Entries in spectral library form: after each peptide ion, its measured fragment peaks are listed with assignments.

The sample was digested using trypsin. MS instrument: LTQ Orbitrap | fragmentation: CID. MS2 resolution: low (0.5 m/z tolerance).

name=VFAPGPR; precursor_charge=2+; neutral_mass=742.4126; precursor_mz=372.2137
120.04 / 5% imm. F; 128.98 / 9%
143.11 / 5%; 147.07 / 11%
171.16 / 11%; 175.12 / 20% y1
200.30 / 5%; 209.08 / 6%
219.18 / 37% a2; 226.09 / 9%
240.13 / 8%; 241.29 / 9%
242.26 / 11%; 247.08 / 38% b2
256.62 / 5%; 258.60 / 8%
259.40 / 10%; 263.81 / 8%
271.24 / 5%; 283.02 / 6%
300.56 / 18%; 318.14 / 43% b3
327.23 / 6%; 328.17 / 13%
333.74 / 6%; 336.60 / 5%
338.68 / 5%; 343.22 / 6%
347.21 / 7%; 353.26 / 11%
354.19 / 19%; 355.05 / 7%
356.35 / 5%; 362.97 / 23%
364.00 / 11%; 365.51 / 45%
397.68 / 7%; 399.61 / 5%
421.87 / 11%; 423.59 / 6%
426.35 / 82% y4; 427.96 / 5%
432.61 / 7%; 436.62 / 5%
438.24 / 11%; 439.16 / 6%
443.15 / 12%; 449.61 / 5%
452.75 / 6%; 456.40 / 10%
457.04 / 6%; 469.55 / 7%
471.00 / 5%; 472.19 / 21% b5
479.98 / 5%; 483.04 / 10%
497.37 / 100% y5; 500.20 / 15%
500.96 / 7%; 512.36 / 5%
516.38 / 5%; 571.31 / 42%
572.38 / 17%; 644.60 / 5%
//
Confidence: good, 95%

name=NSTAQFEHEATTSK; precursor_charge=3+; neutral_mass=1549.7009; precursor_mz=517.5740
175.13 / 2%; 202.08 / 2% b2
357.31 / 2%; 385.85 / 17%
387.03 / 3%; 400.39 / 2%
425.75 / 2%; 444.78 / 11% y12-18^3
451.40 / 2%; 454.95 / 2%
467.71 / 3%; 471.63 / 2%
473.79 / 2%; 477.61 / 2%
484.51 / 2%; 485.46 / 2%
486.30 / 5%; 487.35 / 2%
488.52 / 2%; 489.57 / 2%
491.85 / 3%; 493.60 / 4%
494.59 / 3%; 495.58 / 4%
496.93 / 14%; 498.40 / 11%
499.65 / 12%; 500.45 / 11%
502.09 / 3% b5; 503.14 / 4%
504.20 / 4%; 505.86 / 100%
507.63 / 7%; 508.46 / 12%
509.52 / 3%; 510.71 / 3%
525.49 / 4% y9^2; 547.36 / 2%
571.84 / 2%; 581.11 / 2%
587.13 / 5%; 589.58 / 6%
620.28 / 5%; 621.11 / 2%
624.84 / 14% y11^2; 625.44 / 13%
633.33 / 3%; 634.44 / 2%
639.58 / 2%; 653.53 / 2%
662.51 / 2%; 666.60 / 4%
674.49 / 2%; 675.60 / 38% y12^2
676.71 / 2%; 687.53 / 1%
701.20 / 2%; 711.27 / 2%
712.21 / 2%; 715.53 / 2%
719.10 / 3%; 724.13 / 14%
748.39 / 2%; 770.50 / 3%
//
Confidence: firm, 99%